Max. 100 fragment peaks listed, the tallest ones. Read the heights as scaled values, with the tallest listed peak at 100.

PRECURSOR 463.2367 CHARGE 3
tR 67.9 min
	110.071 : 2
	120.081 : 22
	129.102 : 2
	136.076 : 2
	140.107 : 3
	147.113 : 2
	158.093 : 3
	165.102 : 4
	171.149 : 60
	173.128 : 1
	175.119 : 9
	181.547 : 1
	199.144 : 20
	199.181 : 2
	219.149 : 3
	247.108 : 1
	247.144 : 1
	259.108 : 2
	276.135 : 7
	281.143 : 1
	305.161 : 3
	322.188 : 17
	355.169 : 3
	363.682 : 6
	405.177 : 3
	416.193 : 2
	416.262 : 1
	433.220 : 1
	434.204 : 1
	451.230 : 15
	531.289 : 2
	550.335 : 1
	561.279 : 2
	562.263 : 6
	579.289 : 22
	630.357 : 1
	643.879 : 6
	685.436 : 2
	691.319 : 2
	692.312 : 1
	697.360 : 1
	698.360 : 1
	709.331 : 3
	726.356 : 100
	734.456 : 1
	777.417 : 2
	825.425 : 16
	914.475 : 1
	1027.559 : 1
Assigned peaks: 175.119 y1 | 416.262 y4 | 531.289 y5 | 630.357 y6 | 158.093 y1-NH3 | 110.071 immonium H | 136.076 immonium Y
Interpretation: QYSIEHVDLGAR, probability 0.90
PTMs: none
Elemental formula: C60H94N18O20
Precursor mass error: -0.7 ppm
Share of listed intensity explained: 5%
Bonds covered: 4 of 11
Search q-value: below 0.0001
Protein: Signal-induced proliferation-associated 1-like protein 3 (SIPA1L3, O60292)
Protein positions: 491-502
Taxon: Homo sapiens
Neutral mass: 1386.688 Da
Order taken from the database: Q1-H6, L9-A11
Likely interfering peptide: VVFQEFR/2 at m/z 462.75, with 199.144 b2 | 322.188 y2 | 451.230 y3 | 579.289 y4 | 726.356 y5 | 825.425 y6

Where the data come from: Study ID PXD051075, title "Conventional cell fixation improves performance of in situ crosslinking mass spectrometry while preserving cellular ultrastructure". The study covers Escherichia coli and Homo sapiens. Sample details: strain: A549; material: cells; treatment: no fixation; dose: 1 mM labeling reagent; time: 30 min labeling; medium: Ham's F-12K with 10% FBS. Peptides were generated by digestion with trypsin. These are HCD spectra acquired on Orbitrap Eclipse.